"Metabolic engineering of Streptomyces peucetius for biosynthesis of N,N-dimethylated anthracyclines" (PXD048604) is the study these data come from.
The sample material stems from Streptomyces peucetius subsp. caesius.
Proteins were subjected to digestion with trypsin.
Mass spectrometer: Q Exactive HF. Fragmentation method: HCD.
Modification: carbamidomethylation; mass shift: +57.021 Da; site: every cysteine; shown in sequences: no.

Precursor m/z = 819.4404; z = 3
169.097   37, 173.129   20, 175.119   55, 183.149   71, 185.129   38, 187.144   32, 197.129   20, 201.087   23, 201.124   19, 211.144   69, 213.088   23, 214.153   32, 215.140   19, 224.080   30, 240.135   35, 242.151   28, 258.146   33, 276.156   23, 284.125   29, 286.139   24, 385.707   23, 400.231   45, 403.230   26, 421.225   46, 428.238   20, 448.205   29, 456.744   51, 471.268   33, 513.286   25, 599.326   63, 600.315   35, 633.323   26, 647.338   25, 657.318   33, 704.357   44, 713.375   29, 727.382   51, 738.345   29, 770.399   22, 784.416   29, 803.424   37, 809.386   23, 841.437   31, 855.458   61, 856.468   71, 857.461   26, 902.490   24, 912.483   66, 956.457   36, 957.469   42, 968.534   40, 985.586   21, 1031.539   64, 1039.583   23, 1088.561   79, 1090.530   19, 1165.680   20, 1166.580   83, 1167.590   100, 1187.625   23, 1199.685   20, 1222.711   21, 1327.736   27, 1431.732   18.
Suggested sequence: unknown
Precursor neutral mass: 2455.299 Da